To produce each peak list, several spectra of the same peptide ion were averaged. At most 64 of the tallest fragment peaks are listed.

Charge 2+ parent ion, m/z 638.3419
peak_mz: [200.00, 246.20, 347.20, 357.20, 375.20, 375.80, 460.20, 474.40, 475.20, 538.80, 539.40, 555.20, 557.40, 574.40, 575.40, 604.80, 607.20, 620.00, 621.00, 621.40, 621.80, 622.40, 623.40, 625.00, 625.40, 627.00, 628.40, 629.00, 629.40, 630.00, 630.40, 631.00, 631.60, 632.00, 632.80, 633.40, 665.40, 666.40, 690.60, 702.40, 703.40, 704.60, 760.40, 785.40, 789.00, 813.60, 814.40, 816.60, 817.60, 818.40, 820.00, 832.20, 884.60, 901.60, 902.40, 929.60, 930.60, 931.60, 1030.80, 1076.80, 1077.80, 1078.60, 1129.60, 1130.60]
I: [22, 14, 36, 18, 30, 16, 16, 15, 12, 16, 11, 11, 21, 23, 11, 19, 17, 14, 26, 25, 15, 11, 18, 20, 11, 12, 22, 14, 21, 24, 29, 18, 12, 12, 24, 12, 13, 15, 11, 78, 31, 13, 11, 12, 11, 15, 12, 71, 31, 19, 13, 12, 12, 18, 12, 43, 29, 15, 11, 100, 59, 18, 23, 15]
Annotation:
y2: 246.20
y3: 375.20
y4: 474.40
y6: 702.40
y7: 816.60
y8: 929.60
y9: 1076.80
y9++: 538.80
b2: 200.00
b3: 347.20
b4: 460.20
b5: 574.40
b8: 901.60
b10: 1129.60
y3-H2O: 357.20
b7-NH3: 785.40
b5 iso1: 575.40
y6 iso1: 703.40
y7 iso1: 817.60
b8 iso1: 902.40
y8 iso1: 930.60
y9 iso1: 1077.80
b10 iso1: 1130.60
What it could be:
1. AQFLNPMVEVK [99%]
Modifications: none; Elemental formula: C58H94N14O16S; Calculated mass: 1274.6693 Da; Intensity explained: 53%

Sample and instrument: The biological material was derived from Danio rerio. Peptide fragmentation: CID. MS2 resolution: low (0.5 m/z tolerance).